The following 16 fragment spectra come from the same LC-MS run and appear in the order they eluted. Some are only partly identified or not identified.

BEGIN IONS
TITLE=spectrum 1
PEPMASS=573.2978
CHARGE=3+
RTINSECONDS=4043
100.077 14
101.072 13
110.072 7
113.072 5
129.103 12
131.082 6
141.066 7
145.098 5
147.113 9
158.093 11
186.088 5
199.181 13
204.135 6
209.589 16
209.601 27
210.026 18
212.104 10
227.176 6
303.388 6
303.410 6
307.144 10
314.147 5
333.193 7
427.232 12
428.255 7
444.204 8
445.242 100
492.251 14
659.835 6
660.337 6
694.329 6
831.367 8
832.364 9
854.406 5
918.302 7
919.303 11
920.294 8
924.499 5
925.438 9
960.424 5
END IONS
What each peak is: 147.113: y1; 333.193: y2; 924.499: y8; 659.835: y12++; 129.103: y1-H2O; 141.066: b2-H2O; 212.104: b3-H2O; 131.082: a2; 110.072: imm H; 660.337: y12++ M+1
Ranking: {"GTAAVAGEHSGGYKVWK": 0.85, "another sequence or form": 0.15}
Bond coverage: 4 of 16; Observed mass: 1716.872 Da; Peptide ends: one end was not made by the enzyme

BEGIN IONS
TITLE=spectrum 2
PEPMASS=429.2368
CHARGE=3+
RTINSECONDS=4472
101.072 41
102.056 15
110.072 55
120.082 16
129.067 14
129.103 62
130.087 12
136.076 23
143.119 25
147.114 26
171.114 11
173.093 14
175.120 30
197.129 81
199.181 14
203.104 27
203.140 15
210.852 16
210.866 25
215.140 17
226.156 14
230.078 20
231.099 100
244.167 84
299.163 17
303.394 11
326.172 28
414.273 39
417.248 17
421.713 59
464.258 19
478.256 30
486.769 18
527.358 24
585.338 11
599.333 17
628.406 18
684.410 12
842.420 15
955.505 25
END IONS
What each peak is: 203.140: y2; 599.333: b5; 842.420: b7; 421.713: b7++; 955.505: b8; 478.256: b8++; 101.072: imm Q; 102.056: imm E; 110.072: imm H; 136.076: imm Y
Ranking: {"KAYVHNELQIA": 0.80, "another sequence or form": 0.20}
Observed mass: 1284.689 Da

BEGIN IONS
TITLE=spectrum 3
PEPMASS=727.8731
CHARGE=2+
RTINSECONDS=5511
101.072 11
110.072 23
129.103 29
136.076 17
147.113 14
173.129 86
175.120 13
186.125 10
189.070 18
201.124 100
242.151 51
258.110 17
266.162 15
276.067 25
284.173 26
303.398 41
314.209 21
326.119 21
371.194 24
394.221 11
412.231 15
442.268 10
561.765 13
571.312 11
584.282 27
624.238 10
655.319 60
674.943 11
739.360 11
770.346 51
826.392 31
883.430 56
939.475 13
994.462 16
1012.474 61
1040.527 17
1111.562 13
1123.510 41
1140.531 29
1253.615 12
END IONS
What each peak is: 147.113: y1; 284.173: y2; 412.231: y3; 584.282: y5; 655.319: y6; 770.346: y7; 883.430: y8; 1012.474: y9; 1140.531: y10; 1253.615: y11; 201.124: b2; 314.209: b3; 442.268: b4; 571.312: b5; 129.103: y1-H2O; 266.162: y2-H2O; 394.221: y3-H2O; 994.462: y9-H2O; 1123.510: y10-NH3; 561.765: y10-H2O++; 173.129: a2; 242.151: internal-IQ; 258.110: internal-QE; 371.194: internal-IQE; 101.072: imm Q; 110.072: imm H
Ranking: {"SLIQELDAGDQHK with an M+1 precursor": 0.99}
Bond coverage: 10 of 12; Observed mass: 1453.732 Da (M+1 peak)

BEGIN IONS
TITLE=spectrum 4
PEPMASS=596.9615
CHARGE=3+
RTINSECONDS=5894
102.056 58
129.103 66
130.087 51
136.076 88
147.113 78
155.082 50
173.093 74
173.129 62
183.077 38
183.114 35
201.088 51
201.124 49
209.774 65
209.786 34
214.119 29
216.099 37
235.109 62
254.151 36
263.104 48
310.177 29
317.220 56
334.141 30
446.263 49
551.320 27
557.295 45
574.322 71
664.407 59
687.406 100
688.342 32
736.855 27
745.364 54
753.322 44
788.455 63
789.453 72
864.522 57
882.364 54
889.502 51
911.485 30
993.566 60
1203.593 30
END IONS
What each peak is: 147.113: y1; 317.220: y3; 446.263: y4; 574.322: y5; 687.406: y6; 788.455: y7; 889.502: y8; 1203.593: y10; 688.342: y12++; 745.364: y13++; 201.088: b2; 129.103: y1-H2O; 130.087: y1-NH3; 557.295: y5-NH3; 736.855: y13-NH3++; 183.077: b2-H2O; 882.364: b8-H2O; 102.056: a1; 173.093: a2; 214.119: internal-VN; 216.099: internal-NT; 235.109: internal-AY; 136.076: imm Y
Ranking: {"EAVNTAYETTLQEGLK and a sodium ion in place of a proton (+21.982 Da), position not fixed by the fragments": 0.90}
Observed mass: 1787.863 Da

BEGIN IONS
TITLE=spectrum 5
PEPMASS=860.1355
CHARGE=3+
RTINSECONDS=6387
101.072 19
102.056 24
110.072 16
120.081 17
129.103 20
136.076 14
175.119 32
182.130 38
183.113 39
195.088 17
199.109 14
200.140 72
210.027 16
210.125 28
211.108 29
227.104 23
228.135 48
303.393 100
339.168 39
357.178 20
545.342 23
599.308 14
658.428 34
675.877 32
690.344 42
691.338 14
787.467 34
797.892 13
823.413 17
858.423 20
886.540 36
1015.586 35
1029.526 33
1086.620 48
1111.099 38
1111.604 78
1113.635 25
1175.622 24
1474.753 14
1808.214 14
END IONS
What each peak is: 175.119: y1; 545.342: y5; 658.428: y6; 787.467: y7; 886.540: y8; 1015.586: y9; 1086.620: y10; 1111.099: y20++; 1175.622: y21++; 228.135: b2; 357.178: b3; 210.125: b2-H2O; 211.108: b2-NH3; 339.168: b3-H2O; 101.072: a1; 200.140: a2; 199.109: internal-EP-CO; 227.104: internal-EP; 102.056: imm E; 1111.604: y20++ M+1
Ranking: {"QVEPETRPLGQQQAEVELTAVVR with an M+1 precursor": 0.90}
Bond coverage: 9 of 22; Observed mass: 2577.385 Da (M+1 peak)

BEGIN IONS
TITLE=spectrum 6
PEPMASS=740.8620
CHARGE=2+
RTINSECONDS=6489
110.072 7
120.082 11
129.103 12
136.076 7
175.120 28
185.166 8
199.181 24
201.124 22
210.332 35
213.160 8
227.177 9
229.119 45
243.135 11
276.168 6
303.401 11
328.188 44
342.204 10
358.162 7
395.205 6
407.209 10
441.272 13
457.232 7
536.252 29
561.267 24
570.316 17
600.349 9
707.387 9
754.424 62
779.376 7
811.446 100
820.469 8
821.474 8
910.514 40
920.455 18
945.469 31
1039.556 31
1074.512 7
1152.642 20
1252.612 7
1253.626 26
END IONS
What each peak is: 175.120: y1; 276.168: y2; 407.209: y3; 536.252: y4; 920.455: y8; 561.267: b6; 945.469: b10; 1074.512: b11
Ranking: {"AGPVVDVLGDEMTR with a sodium ion in place of a proton (+21.982 Da) (unlocalised)": 0.40, "another sequence or form": 0.60}
Observed mass: 1479.709 Da

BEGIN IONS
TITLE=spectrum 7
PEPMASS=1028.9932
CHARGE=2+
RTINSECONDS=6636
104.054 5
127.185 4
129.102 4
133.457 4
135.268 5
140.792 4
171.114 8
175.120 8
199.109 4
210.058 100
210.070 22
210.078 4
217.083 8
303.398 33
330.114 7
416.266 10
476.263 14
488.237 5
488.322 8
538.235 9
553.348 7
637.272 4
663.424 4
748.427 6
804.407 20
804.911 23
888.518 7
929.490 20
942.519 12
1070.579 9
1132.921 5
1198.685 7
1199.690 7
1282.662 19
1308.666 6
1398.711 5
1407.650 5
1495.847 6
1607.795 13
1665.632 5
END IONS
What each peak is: 175.120: y1; 476.263: y4; 942.519: y8; 1070.579: y9; 1282.662: y11; 1607.795: y14; 804.407: y14++; 217.083: b2; 330.114: b3-H2O; 538.235: internal-PPMPD; 104.054: imm M; 804.911: y14++ M+1
Ranking: {"DTMTPPMPDQPQQLPFGR with an M+1 precursor": 0.90}
Bond coverage: 7 of 17; Observed mass: 2055.972 Da (M+1 peak)

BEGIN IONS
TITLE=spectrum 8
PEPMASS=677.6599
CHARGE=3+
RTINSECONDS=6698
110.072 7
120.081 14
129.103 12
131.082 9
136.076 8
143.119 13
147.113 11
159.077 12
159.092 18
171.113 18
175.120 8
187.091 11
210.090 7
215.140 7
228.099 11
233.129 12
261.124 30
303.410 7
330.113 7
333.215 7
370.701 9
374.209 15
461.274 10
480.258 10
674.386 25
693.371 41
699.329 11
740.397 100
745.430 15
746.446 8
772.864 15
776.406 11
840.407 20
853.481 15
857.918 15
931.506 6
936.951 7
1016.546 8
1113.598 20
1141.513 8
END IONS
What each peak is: 147.113: y1; 333.215: y3; 461.274: y5; 674.386: y8; 745.430: y9; 699.329: y15++; 772.864: y16++; 857.918: y18++; 936.951: y20++; 159.077: b2; 129.103: y1-H2O; 228.099: b3-H2O; 131.082: a2; 120.081: imm F
Ranking: {"GTSAGLFGEAVNC(cam)AGGVGASVK with a sodium ion in place of a proton (+21.982 Da) (unlocalised)": 0.40, "another sequence or form": 0.60}
Observed mass: 2029.958 Da

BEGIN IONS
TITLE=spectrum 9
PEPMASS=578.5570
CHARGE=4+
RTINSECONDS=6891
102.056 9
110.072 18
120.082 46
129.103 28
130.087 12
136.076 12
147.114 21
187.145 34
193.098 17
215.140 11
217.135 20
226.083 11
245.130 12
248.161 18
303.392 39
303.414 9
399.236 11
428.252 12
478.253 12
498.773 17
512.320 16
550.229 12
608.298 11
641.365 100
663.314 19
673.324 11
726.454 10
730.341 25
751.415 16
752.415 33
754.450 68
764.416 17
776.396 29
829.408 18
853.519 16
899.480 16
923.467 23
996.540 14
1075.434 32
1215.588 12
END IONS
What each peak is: 147.114: y1; 248.161: y2; 478.253: y4; 730.341: y6; 829.408: y7; 1215.588: y11; 608.298: y11++; 399.236: b3; 512.320: b4; 641.365: b5; 754.450: b6; 853.519: b7; 129.103: y1-H2O; 130.087: y1-NH3; 726.454: a6; 102.056: imm E; 110.072: imm H
Ranking: {"RELIEIVNQGESIVHDTETK with an M+1 precursor": 0.98}
Bond coverage: 11 of 19; Observed mass: 2310.199 Da (M+1 peak)

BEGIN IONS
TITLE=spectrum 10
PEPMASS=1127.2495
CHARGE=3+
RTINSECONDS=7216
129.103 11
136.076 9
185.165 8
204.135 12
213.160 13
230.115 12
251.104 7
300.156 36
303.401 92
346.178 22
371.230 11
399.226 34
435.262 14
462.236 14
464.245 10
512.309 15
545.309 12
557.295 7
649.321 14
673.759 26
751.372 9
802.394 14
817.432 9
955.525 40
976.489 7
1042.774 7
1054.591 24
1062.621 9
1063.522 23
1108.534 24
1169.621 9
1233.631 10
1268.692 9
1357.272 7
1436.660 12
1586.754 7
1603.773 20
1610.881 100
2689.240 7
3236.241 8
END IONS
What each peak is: 204.135: y2; 545.309: y5; 976.489: y9; 1063.522: y10; 1233.631: y12; 1603.773: y16; 802.394: y16++; 251.104: b2; 129.103: y1-H2O; 1586.754: y16-NH3; 346.178: b3-H2O; 136.076: imm Y
Ranking: {"YSLVVENGKVTELNVEPDGTGLSC(cam)SLANNIGK with an M+2 precursor": 0.45, "YSLVVEN(deam)GKVTELNVEPDGTGLSC(cam)SLANNIGK with an M+1 precursor": 0.10, "another sequence or form": 0.45}
Observed mass: 3378.727 Da (M+2 peak)

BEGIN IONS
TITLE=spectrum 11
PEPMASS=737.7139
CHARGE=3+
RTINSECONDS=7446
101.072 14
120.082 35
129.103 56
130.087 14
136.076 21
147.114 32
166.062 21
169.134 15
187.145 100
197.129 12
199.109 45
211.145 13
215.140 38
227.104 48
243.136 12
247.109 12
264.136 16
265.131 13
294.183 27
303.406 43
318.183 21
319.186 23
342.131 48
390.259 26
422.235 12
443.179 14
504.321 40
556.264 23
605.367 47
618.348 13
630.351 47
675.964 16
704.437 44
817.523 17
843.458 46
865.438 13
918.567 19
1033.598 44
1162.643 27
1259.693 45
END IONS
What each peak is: 147.114: y1; 618.348: y6; 843.458: y8; 422.235: y8++; 129.103: y1-H2O; 130.087: y1-NH3; 101.072: a1; 264.136: a2; 136.076: imm Y
Ranking: {"QYLEGELAVELTPQGTLAEK plus a sodium ion in place of a proton (+21.982 Da), site not determined": 0.40, "another sequence or form": 0.60}
Observed mass: 2210.120 Da

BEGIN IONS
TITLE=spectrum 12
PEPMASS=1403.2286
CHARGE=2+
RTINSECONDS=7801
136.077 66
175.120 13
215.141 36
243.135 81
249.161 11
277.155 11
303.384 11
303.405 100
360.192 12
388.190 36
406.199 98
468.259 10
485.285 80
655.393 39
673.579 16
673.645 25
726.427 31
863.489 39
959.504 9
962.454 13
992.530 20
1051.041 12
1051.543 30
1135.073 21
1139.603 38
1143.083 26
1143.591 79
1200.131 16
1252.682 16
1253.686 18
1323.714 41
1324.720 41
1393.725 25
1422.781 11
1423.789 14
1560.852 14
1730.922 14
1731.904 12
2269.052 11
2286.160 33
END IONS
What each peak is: 175.120: y1; 485.285: y4; 655.393: y6; 726.427: y7; 863.489: y8; 992.530: y9; 1139.603: y10; 1252.682: y11; 1323.714: y12; 1422.781: y13; 1731.904: y16; 959.504: y17++; 1051.543: y19++; 2286.160: y21; 1143.591: y21++; 1200.131: y22++; 243.135: b2; 406.199: b3; 468.259: y4-NH3; 1135.073: y21-NH3++; 388.190: b3-H2O; 215.141: a2; 1393.725: p-H2O++; 249.161: internal-IY-CO; 277.155: internal-IY; 136.077: imm Y; 1253.686: y11 M+1; 1324.720: y12 M+1; 1423.789: y13 M+1
Ranking: {"EIYIPSPSWGN(deam)HVAIFEHAGLPVNR with an M+1 precursor": 0.65, "EIYIPSPSWGNHVAIFEHAGLPVNR with an M+2 precursor": 0.25}
Observed mass: 2804.443 Da (M+1 peak)

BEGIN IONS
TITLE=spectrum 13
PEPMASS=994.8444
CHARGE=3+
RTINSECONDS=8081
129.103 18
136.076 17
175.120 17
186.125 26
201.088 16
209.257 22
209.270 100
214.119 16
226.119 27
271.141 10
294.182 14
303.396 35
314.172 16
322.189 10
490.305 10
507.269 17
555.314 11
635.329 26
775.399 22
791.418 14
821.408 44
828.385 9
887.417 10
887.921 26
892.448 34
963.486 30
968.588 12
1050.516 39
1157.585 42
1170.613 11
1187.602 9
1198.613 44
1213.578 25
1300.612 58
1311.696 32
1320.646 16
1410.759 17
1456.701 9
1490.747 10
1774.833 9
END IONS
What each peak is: 175.120: y1; 322.189: y2; 507.269: y4; 635.329: y5; 821.408: y6; 892.448: y7; 963.486: y8; 1050.516: y9; 1213.578: y10; 1300.612: y11; 1456.701: y13; 201.088: b2; 314.172: b3; 1198.613: b11; 1311.696: b12; 1410.759: b13; 791.418: b15++; 1170.613: a11; 1490.747: p++; 186.125: internal-VN-CO; 214.119: internal-VN; 271.141: internal-VNG; 136.076: imm Y
Ranking: {"AELLNDRTEGVIVNGVSYSAAWQNAFR with an M+2 precursor": 0.99}
Bond coverage: 17 of 26; Observed mass: 2981.511 Da (M+2 peak)

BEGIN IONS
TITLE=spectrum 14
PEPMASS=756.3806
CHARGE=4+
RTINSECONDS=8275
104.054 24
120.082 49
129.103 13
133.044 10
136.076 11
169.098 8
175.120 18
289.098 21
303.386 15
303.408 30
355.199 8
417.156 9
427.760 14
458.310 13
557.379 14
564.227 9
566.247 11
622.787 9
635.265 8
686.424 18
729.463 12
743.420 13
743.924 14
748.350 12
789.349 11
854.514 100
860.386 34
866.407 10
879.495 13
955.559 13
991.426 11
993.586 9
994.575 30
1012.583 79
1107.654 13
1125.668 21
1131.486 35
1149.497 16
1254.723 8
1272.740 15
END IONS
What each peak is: 175.120: y1; 458.310: y4; 557.379: y5; 686.424: y6; 854.514: y8; 427.760: y8++; 955.559: y9; 1012.583: y10; 1125.668: y11; 1272.740: y12; 355.199: b4; 789.349: b8; 860.386: b9; 991.426: b10; 1149.497: b12; 994.575: y10-H2O; 1107.654: y11-H2O; 1254.723: y12-H2O; 1131.486: b12-H2O; 169.098: internal-PA; 289.098: internal-GAC(cam); 104.054: imm M; 120.082: imm F; 133.044: imm C(cam)
Ranking: {"SPGITDSMAMGTIAGAC(cam)GAFIGTPAEVALVR with an M+1 precursor": 0.90}
Bond coverage: 14 of 30; Observed mass: 3021.493 Da (M+1 peak)

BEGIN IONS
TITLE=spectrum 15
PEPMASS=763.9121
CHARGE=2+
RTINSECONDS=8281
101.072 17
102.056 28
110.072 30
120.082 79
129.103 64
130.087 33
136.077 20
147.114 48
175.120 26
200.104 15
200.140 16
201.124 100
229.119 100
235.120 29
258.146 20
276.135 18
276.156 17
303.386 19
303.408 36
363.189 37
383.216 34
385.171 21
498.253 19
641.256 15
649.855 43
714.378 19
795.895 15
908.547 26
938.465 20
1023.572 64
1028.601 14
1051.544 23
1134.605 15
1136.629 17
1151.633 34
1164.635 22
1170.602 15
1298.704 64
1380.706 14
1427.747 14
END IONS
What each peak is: 147.114: y1; 276.156: y2; 363.189: y3; 1023.572: y9; 1151.633: y10; 1298.704: y11; 649.855: y11++; 1427.747: y12; 714.378: y12++; 229.119: b2; 641.256: b5; 938.465: b8; 1051.544: b9; 1164.635: b10; 1380.706: b12; 129.103: y1-H2O; 130.087: y1-NH3; 258.146: y2-H2O; 1134.605: y10-NH3; 201.124: a2; 276.135: internal-FQ; 101.072: imm Q; 102.056: imm E; 120.082: imm F
Ranking: {"VEFQDALLLLSEK, carrying a sodium ion in place of a proton (+21.982 Da) at an undetermined site": 0.90}
Observed mass: 1525.810 Da

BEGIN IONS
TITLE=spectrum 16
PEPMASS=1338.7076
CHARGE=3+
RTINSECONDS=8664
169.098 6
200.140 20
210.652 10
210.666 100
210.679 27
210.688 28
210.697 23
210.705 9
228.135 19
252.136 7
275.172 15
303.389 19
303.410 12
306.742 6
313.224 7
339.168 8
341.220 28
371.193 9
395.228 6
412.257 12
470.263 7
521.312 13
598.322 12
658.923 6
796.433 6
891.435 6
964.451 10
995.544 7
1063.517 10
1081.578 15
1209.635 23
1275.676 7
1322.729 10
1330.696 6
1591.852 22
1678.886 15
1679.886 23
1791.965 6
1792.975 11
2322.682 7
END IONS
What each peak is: 275.172: y3; 521.312: y5; 1081.578: y11; 1209.635: y12; 1322.729: y13; 1591.852: y16; 796.433: y16++; 1678.886: y17; 1791.965: y18; 228.135: b2; 341.220: b3; 412.257: b4; 598.322: b6; 395.228: b4-NH3; 200.140: a2; 313.224: a3; 371.193: internal-LAAD; 1679.886: y17 M+1; 1792.975: y18 M+1
Ranking: {"NLLAADLYNAVAADHLNENVVISPATIQSSMALAFVGAK with an M+2 precursor": 0.70, "NLLAADLYNAVAADHLNEN(deam)VVISPATIQSSMALAFVGAK with an M+1 precursor": 0.05, "NLLAADLYN(deam)AVAADHLNENVVISPATIQSSMALAFVGAK with an M+1 precursor": 0.05, "NLLAADLYNAVAADHLN(deam)ENVVISPATIQSSMALAFVGAK with an M+1 precursor": 0.05}
Observed mass: 4013.101 Da (M+2 peak)

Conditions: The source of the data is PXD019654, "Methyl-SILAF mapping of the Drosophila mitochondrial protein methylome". In terms of species, the sample is from Drosophila melanogaster. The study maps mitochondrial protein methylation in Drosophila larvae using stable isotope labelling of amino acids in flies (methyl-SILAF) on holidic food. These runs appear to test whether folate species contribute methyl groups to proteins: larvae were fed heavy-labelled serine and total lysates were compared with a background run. Digestion enzyme: trypsin. The spectra were recorded with HCD fragmentation.